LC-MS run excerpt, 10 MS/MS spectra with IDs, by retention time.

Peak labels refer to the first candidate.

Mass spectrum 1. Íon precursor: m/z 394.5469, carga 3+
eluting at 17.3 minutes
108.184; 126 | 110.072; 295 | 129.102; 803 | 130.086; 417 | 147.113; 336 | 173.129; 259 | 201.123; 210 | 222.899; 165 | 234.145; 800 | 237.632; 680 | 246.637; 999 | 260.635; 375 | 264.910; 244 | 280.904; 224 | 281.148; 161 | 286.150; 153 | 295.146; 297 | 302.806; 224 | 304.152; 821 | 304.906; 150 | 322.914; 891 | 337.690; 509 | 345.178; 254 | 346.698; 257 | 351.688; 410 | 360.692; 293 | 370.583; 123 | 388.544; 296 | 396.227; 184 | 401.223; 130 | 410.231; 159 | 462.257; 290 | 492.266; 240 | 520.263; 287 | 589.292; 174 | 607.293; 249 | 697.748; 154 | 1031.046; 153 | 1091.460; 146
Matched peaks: y1 at 147.113 | y2 at 234.145 | y4 at 462.257 | b2 at 286.150 | b4 at 520.263 | b4++ at 260.635 | b5 at 607.293 | b5++ at 304.152 | b6++ at 360.692 | b7++ at 410.231 | y1-H2O at 129.102 | y1-NH3 at 130.086 | y3-H2O at 345.178 | b5-H2O at 589.292 | b5-H2O++ at 295.146 | b6-H2O++ at 351.688 | b7-H2O++ at 401.223 | a4 at 492.266 | precursor-H2O+++ at 388.544 | int(SL-CO) at 173.129 | int(SL) at 201.123 | imm. H at 110.072
Proposed peptides:
- ERPHSLVESK (99%)
Modified residues: none
Formula: C50H84N16O17
Calculated monoisotopic mass: 1180.6200 Da
Bonds covered: 7 of 9
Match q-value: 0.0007

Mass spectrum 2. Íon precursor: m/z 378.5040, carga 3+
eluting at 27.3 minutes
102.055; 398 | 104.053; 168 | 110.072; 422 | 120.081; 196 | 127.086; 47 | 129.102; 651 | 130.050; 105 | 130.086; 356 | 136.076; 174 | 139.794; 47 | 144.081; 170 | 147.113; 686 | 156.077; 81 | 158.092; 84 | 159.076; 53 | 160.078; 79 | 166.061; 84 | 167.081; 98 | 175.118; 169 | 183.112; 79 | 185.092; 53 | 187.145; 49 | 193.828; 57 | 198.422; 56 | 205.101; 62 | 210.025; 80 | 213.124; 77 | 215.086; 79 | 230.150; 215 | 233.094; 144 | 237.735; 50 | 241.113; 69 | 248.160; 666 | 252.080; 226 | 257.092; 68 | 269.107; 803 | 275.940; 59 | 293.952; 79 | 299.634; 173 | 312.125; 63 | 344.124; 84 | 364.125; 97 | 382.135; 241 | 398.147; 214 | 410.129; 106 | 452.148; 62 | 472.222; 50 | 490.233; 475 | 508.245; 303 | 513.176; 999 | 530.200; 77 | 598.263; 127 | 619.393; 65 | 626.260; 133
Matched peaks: y1 at 147.113 | y2 at 248.160 | y4 at 508.245 | b2 at 269.107 | b3 at 398.147 | b4 at 513.176 | b4++ at 257.092 | b5 at 626.260 | y1-H2O at 129.102 | y1-NH3 at 130.086 | y2-H2O at 230.150 | y4-H2O at 490.233 | a2 at 241.113 | a5 at 598.263 | int(MT-CO) at 205.101 | int(MT-H2O) at 215.086 | int(MT) at 233.094 | int(HED-H2O) at 364.125 | int(HED) at 382.135 | imm. E at 102.055 | imm. M at 104.053 | imm. H at 110.072
Proposed peptides:
- MHEDIEMTK (99%)
Modified residues: none
Formula: C46H76N12O17S2
Calculated monoisotopic mass: 1132.4893 Da
Bonds covered: 6 of 8
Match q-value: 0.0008

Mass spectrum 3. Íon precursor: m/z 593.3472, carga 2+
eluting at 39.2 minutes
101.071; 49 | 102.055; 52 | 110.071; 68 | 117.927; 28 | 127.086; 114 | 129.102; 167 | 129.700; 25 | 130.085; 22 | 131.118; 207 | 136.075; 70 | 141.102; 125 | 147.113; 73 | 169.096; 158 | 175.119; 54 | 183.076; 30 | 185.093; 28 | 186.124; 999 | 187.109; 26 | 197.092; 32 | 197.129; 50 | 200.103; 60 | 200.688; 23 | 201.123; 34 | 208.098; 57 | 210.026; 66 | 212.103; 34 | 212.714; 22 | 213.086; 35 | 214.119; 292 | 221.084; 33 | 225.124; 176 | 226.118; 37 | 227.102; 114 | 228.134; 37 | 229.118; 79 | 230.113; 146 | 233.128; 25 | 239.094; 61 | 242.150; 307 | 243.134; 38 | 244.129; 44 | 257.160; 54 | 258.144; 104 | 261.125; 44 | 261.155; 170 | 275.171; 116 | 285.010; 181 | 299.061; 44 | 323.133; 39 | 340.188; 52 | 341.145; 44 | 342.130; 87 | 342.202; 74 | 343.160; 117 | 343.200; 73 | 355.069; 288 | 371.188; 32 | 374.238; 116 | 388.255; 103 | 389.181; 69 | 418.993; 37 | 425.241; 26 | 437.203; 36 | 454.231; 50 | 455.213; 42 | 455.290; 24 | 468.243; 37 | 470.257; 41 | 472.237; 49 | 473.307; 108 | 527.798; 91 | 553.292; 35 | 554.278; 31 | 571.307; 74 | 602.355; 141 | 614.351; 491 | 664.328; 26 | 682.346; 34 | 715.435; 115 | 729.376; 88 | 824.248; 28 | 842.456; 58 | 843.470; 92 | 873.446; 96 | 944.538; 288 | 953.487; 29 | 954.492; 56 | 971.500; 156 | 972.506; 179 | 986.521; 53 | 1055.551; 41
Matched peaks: y1 at 147.113 | y2 at 261.155 | y3 at 374.238 | y4 at 473.307 | y5 at 602.355 | y6 at 715.435 | y8 at 944.538 | b2 at 242.150 | b3 at 343.200 | y1-H2O at 129.102 | y1-NH3 at 130.085 | y2-NH3 at 244.129 | y9-H2O++ at 527.798 | b2-NH3 at 225.124 | b4-NH3 at 454.231 | int(IEV) at 342.202 | int(QIEV) at 470.257 | int(TQIE) at 472.237 | imm. Q at 101.071 | imm. E at 102.055
Proposed peptides:
- IQTQIEVINK (99%)
Modified residues: none
Formula: C52H92N14O17
Calculated monoisotopic mass: 1184.6765 Da
Bonds covered: 8 of 9
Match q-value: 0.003

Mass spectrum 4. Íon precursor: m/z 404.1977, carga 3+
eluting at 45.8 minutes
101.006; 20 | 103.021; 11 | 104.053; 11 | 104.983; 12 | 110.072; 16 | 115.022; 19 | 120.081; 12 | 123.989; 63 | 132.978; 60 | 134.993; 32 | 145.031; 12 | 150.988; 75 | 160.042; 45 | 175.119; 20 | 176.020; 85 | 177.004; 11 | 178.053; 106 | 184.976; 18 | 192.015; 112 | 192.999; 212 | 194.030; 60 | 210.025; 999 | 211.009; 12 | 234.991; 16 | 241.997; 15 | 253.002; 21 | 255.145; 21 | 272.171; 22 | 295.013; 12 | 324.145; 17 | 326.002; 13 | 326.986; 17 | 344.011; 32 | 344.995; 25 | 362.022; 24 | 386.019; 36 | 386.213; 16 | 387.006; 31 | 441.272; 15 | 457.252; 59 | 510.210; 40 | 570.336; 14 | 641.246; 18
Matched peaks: y1 at 175.119 | y2 at 272.171 | y3 at 386.213 | y4 at 457.252 | y5 at 570.336 | b2 at 324.145 | b4 at 510.210 | b5 at 641.246 | y2-NH3 at 255.145 | imm. M at 104.053 | imm. H at 110.072
Proposed peptides:
- HWADMLANPR (90%)
Modified residues: none
Formula: C53H79N17O14S
Calculated monoisotopic mass: 1209.5713 Da
Bonds covered: 7 of 9
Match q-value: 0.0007

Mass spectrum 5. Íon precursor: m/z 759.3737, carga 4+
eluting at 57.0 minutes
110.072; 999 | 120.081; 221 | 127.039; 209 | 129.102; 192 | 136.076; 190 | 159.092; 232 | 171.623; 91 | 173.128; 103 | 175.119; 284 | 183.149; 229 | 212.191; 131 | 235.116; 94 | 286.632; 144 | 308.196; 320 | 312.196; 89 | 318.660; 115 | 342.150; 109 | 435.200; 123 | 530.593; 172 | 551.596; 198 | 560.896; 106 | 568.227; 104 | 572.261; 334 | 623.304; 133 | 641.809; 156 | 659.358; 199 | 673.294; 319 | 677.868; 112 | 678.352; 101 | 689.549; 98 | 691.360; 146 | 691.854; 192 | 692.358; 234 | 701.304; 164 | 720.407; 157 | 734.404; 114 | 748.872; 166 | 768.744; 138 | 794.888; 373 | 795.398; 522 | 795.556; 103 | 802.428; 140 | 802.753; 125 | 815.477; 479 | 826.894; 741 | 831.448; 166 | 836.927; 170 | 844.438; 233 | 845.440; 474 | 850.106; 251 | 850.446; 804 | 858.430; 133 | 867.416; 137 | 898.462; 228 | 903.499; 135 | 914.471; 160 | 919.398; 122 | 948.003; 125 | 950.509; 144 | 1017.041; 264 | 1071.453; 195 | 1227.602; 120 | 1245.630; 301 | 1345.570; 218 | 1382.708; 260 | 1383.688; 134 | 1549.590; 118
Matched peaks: y1 at 175.119 | y3 at 435.200 | y4 at 572.261 | y4++ at 286.632 | y5 at 701.304 | y9++ at 568.227 | y11 at 1345.570 | y11++ at 673.294 | y14++ at 826.894 | y14+++ at 551.596 | b5 at 659.358 | b8 at 914.471 | b11 at 1245.630 | b12 at 1382.708 | b12++ at 691.854 | b15++ at 845.440 | b17++ at 950.509 | b23+++ at 867.416 | y5-H2O++ at 342.150 | y9-CH4SO at 1071.453 | y14-CH4SO++ at 794.888 | b15-NH3++ at 836.927 | int(HP) at 235.116 | int(PPI) at 308.196 | imm. H at 110.072 | imm. F at 120.081 | b12++ isotope at 692.358
Proposed peptides:
- RINFQTPGMLSHPPIPITDM[Oxidation]AEHMER (90%)
Modified residues: oxidation on M20
Formula: C131H208N38O39S3
Calculated monoisotopic mass: 3033.4623 Da
Bonds covered: 10 of 25
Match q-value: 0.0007

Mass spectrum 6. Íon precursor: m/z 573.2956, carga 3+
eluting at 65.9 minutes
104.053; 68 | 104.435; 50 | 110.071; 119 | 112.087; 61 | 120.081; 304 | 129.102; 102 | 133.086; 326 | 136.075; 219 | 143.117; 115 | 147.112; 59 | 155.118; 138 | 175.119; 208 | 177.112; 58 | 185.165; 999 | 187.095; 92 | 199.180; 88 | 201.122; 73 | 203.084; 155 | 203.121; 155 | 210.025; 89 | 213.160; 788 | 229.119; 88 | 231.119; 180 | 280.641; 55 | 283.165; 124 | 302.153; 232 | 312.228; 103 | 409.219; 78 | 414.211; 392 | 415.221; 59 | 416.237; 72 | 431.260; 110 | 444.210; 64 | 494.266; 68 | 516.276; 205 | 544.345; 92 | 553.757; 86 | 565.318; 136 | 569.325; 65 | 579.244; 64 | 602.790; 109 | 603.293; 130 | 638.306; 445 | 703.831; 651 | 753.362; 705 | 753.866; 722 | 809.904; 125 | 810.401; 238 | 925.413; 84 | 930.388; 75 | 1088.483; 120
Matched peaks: y1 at 175.119 | y3 at 409.219 | y4 at 565.318 | y4++ at 283.165 | y6++ at 414.211 | y9++ at 602.790 | y10++ at 638.306 | y11++ at 703.831 | y12++ at 753.362 | y13++ at 809.904 | b2 at 213.160 | b3 at 312.228 | y7-NH3 at 925.413 | y8-NH3 at 1088.483 | a2 at 185.165 | int(MA) at 203.084 | int(VMA) at 302.153 | imm. M at 104.053 | imm. R-NH3 at 112.087 | imm. F at 120.081 | imm. Y at 136.075 | y9++ isotope at 603.293 | y12++ isotope at 753.866 | y13++ isotope at 810.401
Proposed peptides:
- VLVMAVYDFDRFSR (99%)
Modified residues: none
Formula: C79H120N20O21S
Calculated monoisotopic mass: 1716.8658 Da
Bonds covered: 9 of 13
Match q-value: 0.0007

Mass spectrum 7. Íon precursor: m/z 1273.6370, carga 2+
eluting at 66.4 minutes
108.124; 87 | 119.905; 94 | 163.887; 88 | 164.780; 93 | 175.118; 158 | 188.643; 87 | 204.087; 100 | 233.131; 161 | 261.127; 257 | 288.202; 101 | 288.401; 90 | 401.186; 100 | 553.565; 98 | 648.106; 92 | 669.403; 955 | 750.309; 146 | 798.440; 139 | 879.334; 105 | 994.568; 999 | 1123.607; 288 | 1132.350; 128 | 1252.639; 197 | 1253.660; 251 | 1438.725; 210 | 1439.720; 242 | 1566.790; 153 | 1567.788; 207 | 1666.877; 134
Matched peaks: y1 at 175.118 | y2 at 288.202 | y6 at 669.403 | y7 at 798.440 | y9 at 994.568 | y10 at 1123.607 | y11 at 1252.639 | y12 at 1438.725 | y13 at 1566.790 | b2 at 261.127 | b4-H2O at 401.186 | b7-H2O at 750.309 | a2 at 233.131 | y12 isotope at 1439.720 | y13 isotope at 1567.788
Proposed peptides:
- M[Oxidation]LSATTM[Oxidation]IVQWEEPVEPNGLIR (90%)
Modified residues: oxidation on M1 and oxidation on M7
Formula: C111H180N28O36S2
Calculated monoisotopic mass: 2545.2556 Da
Bonds covered: 10 of 21
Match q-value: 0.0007

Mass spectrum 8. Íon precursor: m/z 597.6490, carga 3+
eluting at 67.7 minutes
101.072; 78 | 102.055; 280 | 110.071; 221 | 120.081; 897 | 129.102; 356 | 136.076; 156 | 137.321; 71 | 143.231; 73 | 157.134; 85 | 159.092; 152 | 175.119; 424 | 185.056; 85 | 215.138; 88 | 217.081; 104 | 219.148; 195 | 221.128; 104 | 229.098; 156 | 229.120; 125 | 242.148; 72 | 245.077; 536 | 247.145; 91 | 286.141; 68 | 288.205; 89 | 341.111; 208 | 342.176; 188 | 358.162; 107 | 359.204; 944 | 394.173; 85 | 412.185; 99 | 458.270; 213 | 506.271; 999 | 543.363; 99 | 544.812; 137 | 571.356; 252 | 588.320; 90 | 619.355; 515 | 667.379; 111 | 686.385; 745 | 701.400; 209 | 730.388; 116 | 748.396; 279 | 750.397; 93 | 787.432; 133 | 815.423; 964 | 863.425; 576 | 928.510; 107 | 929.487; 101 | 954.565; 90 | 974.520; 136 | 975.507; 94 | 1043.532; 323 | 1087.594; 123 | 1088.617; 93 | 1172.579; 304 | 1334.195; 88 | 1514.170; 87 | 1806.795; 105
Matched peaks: y1 at 175.119 | y3 at 359.204 | y4 at 506.271 | y5 at 619.355 | y6 at 748.396 | y7 at 863.425 | b4 at 458.270 | b5 at 571.356 | b6 at 686.385 | b7 at 815.423 | b8 at 928.510 | b9 at 1043.532 | b10 at 1172.579 | y3-NH3 at 342.176 | y6-H2O at 730.388 | b4-NH3++ at 221.128 | a5 at 543.363 | a7 at 787.432 | int(TI) at 215.138 | int(DE-CO) at 217.081 | int(DE) at 245.077 | int(IDE) at 358.162 | imm. E at 102.055 | imm. F at 120.081
Proposed peptides:
- RLSTIDELDELFPSR (99%)
Modified residues: none
Formula: C78H127N21O27
Calculated monoisotopic mass: 1789.9210 Da
Bonds covered: 10 of 14
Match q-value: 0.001

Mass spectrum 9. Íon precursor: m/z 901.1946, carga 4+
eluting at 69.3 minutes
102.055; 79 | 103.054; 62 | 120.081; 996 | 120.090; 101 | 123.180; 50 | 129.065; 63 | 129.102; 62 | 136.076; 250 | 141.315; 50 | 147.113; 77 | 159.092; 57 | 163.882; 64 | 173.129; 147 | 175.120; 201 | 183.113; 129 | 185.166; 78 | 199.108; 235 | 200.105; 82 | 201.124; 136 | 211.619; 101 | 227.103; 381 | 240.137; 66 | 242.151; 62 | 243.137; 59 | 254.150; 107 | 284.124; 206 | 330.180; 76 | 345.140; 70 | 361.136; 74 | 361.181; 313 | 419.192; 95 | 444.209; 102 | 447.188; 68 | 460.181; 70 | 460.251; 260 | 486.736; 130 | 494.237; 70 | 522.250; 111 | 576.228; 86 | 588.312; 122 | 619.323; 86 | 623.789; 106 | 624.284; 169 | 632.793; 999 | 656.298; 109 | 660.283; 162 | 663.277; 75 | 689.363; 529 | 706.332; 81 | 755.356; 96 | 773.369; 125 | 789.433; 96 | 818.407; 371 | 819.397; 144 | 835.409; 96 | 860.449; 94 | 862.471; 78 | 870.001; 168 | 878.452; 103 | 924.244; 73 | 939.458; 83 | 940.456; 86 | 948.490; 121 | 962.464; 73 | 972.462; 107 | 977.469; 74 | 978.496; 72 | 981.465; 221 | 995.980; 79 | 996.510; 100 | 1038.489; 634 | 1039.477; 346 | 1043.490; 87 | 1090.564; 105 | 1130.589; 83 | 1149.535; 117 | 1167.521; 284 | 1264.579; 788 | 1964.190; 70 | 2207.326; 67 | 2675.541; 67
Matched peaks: y1 at 175.120 | y3 at 361.181 | y4 at 460.251 | y5 at 588.312 | y6 at 689.363 | y7 at 818.407 | y8 at 981.465 | y9 at 1038.489 | y10 at 1167.521 | y11 at 1264.579 | y11++ at 632.793 | y12++ at 706.332 | b2 at 201.124 | b5 at 444.209 | b7 at 660.283 | b8 at 773.369 | b10 at 972.462 | b11 at 1043.490 | b20++ at 939.458 | b21++ at 995.980 | y10-H2O at 1149.535 | y11-H2O++ at 623.789 | y11-NH3++ at 624.284 | b2-H2O at 183.113 | b3-H2O at 254.150 | b8-H2O at 755.356 | a2 at 173.129 | int(AG) at 129.065 | int(PE-CO) at 199.108 | int(QA) at 200.105 | int(PE) at 227.103 | int(IQ) at 242.151 | int(PEG) at 284.124 | int(TAGD) at 345.140 | int(PEGY) at 447.188 | int(PEGYE) at 576.228 | imm. E at 102.055 | imm. F at 120.081 | imm. Y at 136.076
Proposed peptides:
- VTAGDSEIQAAAQAAGIHDAILSFPEGYETQVGER (99%)
Modified residues: none
Formula: C155H241N43O56
Calculated monoisotopic mass: 3600.7332 Da
Bonds covered: 19 of 34
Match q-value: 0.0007

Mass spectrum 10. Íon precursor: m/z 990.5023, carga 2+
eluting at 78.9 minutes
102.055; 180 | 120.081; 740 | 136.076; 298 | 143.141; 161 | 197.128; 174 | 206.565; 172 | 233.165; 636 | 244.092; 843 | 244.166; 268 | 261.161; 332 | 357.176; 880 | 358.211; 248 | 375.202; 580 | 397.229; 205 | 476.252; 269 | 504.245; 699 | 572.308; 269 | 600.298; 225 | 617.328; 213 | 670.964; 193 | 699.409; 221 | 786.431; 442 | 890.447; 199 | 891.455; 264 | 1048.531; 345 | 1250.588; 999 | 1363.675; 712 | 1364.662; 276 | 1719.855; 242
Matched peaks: y2 at 244.166 | y3 at 358.211 | y6 at 699.409 | y7 at 786.431 | y9 at 1048.531 | y11 at 1250.588 | y12 at 1363.675 | y15 at 1719.855 | b2 at 261.161 | b3 at 375.202 | b4 at 504.245 | b5 at 617.328 | b5-NH3 at 600.298 | a2 at 233.165 | a4 at 476.252 | int(NE) at 244.092 | int(LNE) at 357.176 | imm. E at 102.055 | imm. F at 120.081
Proposed peptides:
- FLNEIISDFDSLLDNPK (99%)
Modified residues: none
Formula: C90H138N20O30
Calculated monoisotopic mass: 1978.9888 Da
Bonds covered: 10 of 16
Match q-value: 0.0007

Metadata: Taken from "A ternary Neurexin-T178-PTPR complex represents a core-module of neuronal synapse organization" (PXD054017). The study's record names Mus musculus and Rattus norvegicus. Sample details: genotype: T178B knockdown (shRNA); treatment: affinity purification with anti-PTPRS; method: Q Exactive HF-X, HCD top25. Proteolysis was carried out with trypsin.